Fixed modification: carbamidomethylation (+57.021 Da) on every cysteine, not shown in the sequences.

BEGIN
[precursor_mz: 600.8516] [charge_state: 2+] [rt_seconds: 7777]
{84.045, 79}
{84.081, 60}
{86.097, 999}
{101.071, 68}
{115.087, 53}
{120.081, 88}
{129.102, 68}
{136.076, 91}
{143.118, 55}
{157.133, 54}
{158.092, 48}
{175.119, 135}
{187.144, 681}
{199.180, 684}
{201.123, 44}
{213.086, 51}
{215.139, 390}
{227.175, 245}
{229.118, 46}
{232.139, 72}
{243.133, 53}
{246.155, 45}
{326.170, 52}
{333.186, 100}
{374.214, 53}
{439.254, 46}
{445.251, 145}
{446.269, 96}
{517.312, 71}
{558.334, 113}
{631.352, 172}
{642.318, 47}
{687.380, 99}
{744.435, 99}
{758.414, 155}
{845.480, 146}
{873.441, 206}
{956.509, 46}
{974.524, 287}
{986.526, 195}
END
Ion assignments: 175.12: y1 +R; 232.14: y2 +G; 333.19: y3 +T; 446.27: y4 +I; 517.31: y5 +A; 631.35: y6 +N; 744.44: y7 +L; 845.48: y8 +T; 974.52: y9 +E; 227.18: b2 +LI; 158.09: y1-NH3; 956.51: y9-H2O; 439.25: b4-H2O; 199.18: a2; 187.14: internal TL-CO; 215.14: internal TL; 243.13: internal IE; 84.05: imm. E-H2O; 86.10: imm. L/I
Best hit: LIETLNAITGR (prob. 0.99)
Chemical formula: C52H93N15O17
Matched intensity: 71%
Order not shown by the fragments: none

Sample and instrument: Cell pellets lysed in SDT buffer with bead beating and heating; FASP tryptic digestion; nanoLC on 50 cm PepMap C18 column, 260 min gradient, Q Exactive Plus Orbitrap; 13C/12C of peptides by Calis-p. Sample conditions: organism: cyanobacterial consortium (Candidatus Phormidium alkaliphilum with heterotrophic bacteria); material: cell pellet; treatment: 13C-bicarbonate (2% 13C); setting: stirred photobioreactor, 16:8 h light:dark. Digestion: trypsin. Precursors were fragmented using HCD.